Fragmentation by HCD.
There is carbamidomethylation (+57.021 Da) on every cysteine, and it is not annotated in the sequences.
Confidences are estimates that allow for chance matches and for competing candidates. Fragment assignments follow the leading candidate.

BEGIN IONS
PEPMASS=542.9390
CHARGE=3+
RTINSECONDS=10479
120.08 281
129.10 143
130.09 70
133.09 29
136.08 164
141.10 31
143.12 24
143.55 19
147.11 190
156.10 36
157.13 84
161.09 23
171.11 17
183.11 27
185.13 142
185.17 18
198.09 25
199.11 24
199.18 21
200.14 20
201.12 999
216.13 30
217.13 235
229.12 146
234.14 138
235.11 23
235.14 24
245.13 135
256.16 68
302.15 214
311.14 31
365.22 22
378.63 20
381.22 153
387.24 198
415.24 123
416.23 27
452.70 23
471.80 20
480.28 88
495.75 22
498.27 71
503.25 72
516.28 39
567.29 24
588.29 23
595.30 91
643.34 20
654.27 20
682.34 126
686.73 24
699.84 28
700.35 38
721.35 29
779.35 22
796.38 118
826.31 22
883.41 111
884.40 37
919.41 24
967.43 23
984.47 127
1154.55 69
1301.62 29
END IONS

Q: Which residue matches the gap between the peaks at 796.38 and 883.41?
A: Observed difference: 87.03. Matching residue: serine (S). Residue mass: 87.03.

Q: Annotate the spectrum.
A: 147.11 = y1, 234.14 = y2, 381.22 = y3, 480.28 = y4, 595.30 = y5, 682.34 = y6, 796.38 = y7, 883.41 = y8, 984.47 = y9, 1154.55 = y11, 1301.62 = y12, 699.84 = y13++, 229.12 = b2, 643.34 = b6, 129.10 = y1-H2O, 130.09 = y1-NH3, 216.13 = y2-H2O, 779.35 = y7-NH3, 967.43 = y9-NH3, 201.12 = a2, 143.12 = internal-GI-CO, 171.11 = internal-GI, 217.13 = internal-PF-CO, 235.11 = internal-FS, 245.13 = internal-PF, 302.15 = internal-PFG, 516.28 = internal-PFGIT, 120.08 = imm. F, 700.35 = y13++ isotope

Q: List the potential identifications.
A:
1. DIPFGITSNSDVFSK	99%